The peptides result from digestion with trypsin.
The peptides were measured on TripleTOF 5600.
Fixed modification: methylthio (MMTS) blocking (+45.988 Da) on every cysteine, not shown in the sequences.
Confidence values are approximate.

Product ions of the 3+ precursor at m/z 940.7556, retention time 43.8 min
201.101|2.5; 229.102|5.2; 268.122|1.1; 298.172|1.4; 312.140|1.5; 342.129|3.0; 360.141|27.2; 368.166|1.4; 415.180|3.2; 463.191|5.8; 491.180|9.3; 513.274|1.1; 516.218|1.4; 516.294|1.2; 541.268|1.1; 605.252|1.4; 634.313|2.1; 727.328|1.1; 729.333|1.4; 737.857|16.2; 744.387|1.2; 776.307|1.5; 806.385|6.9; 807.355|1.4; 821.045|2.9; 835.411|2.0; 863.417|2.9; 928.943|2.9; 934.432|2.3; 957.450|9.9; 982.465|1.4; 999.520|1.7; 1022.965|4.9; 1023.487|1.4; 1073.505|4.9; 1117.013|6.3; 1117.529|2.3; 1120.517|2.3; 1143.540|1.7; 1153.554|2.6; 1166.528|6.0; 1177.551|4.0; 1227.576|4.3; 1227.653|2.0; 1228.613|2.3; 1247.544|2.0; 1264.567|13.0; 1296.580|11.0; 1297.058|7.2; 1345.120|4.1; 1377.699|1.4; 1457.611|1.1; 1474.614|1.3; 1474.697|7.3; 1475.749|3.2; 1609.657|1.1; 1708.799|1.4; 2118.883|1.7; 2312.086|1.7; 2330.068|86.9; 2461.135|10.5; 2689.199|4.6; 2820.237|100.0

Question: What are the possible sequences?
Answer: MPMMPSTMGMGGPMRPMGPTPMNQVR (very high, 99%)

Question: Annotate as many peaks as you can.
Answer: {"201.101": "a2", "229.102": "b2", "342.129": "b3-H2O", "360.141": "b3", "463.191": "a4", "491.180": "b4", "516.294": "y4", "727.328": "y6-NH3", "744.387": "y6", "776.307": "b7", "806.385": "y14²⁺", "821.045": "y23³⁺", "863.417": "y16²⁺", "928.943": "y17²⁺", "957.450": "y18²⁺", "982.465": "y9-NH3", "999.520": "y9", "1022.965": "y19²⁺", "1073.505": "y20²⁺", "1117.013": "y21²⁺", "1117.529": "y21²⁺ 13C", "1227.576": "y11", "1296.580": "y24²⁺", "1345.120": "y25²⁺", "1708.799": "y16-NH3", "2312.086": "y22-H2O", "2330.068": "y22", "2461.135": "y23", "2689.199": "y25", "2820.237": "prec"}